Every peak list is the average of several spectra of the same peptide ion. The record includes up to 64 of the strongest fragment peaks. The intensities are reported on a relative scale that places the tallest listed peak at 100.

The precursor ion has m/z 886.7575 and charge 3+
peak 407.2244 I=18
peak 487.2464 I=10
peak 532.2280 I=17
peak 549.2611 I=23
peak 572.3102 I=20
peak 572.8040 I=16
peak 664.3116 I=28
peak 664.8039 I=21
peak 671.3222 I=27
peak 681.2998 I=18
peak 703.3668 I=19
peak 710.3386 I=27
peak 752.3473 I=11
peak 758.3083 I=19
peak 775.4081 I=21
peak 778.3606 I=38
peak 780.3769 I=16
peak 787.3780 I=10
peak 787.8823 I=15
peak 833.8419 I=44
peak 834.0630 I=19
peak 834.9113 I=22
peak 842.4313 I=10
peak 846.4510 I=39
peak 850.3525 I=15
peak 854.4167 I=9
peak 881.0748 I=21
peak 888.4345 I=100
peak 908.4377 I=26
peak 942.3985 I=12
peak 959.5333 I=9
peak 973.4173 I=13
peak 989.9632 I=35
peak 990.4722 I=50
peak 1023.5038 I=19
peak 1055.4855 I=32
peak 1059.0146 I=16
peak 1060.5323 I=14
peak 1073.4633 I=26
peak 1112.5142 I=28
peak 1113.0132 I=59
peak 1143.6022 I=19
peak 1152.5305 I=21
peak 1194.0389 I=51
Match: TGIYNMYFIHC(+57.02)DPSLASLEIEGK - 0.99
Modified residues: carbamidomethylation on C11
Chemical formula: C119H180N28O37S2
Monoisotopic mass: 2657.2506 Da
Matched intensity: 56%
Residues whose order the peaks leave open: T1-G2, H10-D12, P13-S14, S17-K23
Explained peaks:
| m/z | ion |
|---|---|
| 532.23 | b(5)-NH3 |
| 549.26 | b(5) |
| 572.31 | y(11)++ |
| 572.80 | y(11)++ isotope |
| 758.31 | b(12)++ |
| 775.41 | y(7) |
| 778.36 | y(14)++ |
| 834.06 | y(21)+++ |
| 834.91 | y(15)++ |
| 846.45 | y(8) |
| 850.35 | b(14)++ |
| 881.07 | prec-NH3+++ |
| 908.44 | y(16)++ |
| 942.40 | b(16)++ |
| 959.53 | y(9) |
| 973.42 | b(8)-NH3 |
| 989.96 | y(17)++ |
| 990.47 | y(17)++ isotope |
| 1055.49 | y(18)++ |
| 1112.51 | y(19)++ |
| 1113.01 | y(19)++ isotope |
| 1143.60 | y(11) |
| 1194.04 | y(20)++ |

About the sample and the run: The sample was obtained from Zea mays. How were the ions fragmented? By CID.